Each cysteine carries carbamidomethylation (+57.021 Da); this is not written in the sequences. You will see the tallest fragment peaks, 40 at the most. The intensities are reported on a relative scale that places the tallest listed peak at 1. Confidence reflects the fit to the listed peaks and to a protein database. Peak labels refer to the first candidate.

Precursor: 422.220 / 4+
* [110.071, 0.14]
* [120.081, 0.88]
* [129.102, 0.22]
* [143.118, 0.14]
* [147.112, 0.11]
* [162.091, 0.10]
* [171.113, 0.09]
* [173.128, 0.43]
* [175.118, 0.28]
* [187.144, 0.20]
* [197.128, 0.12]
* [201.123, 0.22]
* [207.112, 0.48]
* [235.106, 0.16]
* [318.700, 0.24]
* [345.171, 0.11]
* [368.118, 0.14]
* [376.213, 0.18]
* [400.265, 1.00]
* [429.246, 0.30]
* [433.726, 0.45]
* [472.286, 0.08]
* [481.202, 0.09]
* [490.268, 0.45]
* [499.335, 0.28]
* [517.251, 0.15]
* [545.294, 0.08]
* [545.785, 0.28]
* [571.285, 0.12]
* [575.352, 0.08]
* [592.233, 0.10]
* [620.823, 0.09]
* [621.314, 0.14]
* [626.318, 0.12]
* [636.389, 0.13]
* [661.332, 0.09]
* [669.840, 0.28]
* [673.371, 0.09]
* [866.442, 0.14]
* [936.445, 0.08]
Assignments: 110.071: imm. H, 120.081: imm. F, 173.128: int(SL-CO), 175.118: y(1), 197.128: int(VP), 201.123: int(SL), 207.112: a(2), 235.106: b(2), 318.700: y(5)++, 368.118: int(DDH), 376.213: y(6)++, 400.265: y(3), 433.726: y(7)++, 481.202: int(IDDH), 490.268: y(8)++, 499.335: y(4), 545.294: y(9)-H2O++, 545.785: y(9)-NH3++, 626.318: y(11)++, 636.389: y(5), 661.332: y(12)-NH3++, 669.840: y(12)++, 866.442: y(7)
Possible sequences: {"FSLSGSQIDDHVPKR": "almost certain"}
Modifications: none | Formula: C73H116N22O24 | Bonds covered: 10 of 14 | From protein: Dihydropyrimidinase-related protein 5 (DPYSL5, Q9BPU6) | Species: Homo sapiens | Order not fixed by the main ion series: F1-S2, G5-Q7, P13-K14

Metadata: Origin (species): Homo sapiens. Fragmentation | HCD.